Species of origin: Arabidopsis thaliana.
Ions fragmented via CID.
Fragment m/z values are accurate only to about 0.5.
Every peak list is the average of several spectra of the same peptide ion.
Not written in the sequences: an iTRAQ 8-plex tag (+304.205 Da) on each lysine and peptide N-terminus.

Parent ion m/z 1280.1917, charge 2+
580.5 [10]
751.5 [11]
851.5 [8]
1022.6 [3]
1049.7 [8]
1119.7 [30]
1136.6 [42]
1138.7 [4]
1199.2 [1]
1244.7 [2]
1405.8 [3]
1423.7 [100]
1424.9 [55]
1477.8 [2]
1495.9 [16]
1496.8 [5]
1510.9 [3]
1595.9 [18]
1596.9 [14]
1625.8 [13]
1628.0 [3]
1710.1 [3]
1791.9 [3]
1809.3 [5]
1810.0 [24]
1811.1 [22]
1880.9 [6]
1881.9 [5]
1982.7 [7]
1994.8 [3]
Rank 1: AATSDTLTAPYNDIAAVEK, 0.90
PTMs: only the fixed ones
Monoisotopic mass: 2558.3689 Da
Organism: Arabidopsis thaliana
Order taken from the database: A1-T6, T8-A9, P10-N12, I14-A16, E18-K19
Labelled peaks:
  580.5 y2
  851.5 b6
  1049.7 y7
  1119.7 b9-NH3
  1136.6 b9
  1405.8 y10-H2O
  1423.7 y10
  1424.9 y10 iso1
  1477.8 y11-NH3
  1510.9 b12
  1595.9 y12
  1596.9 y12 iso1
  1625.8 b13
  1810.0 y14 or b15
  1880.9 b16
  1881.9 b16 iso1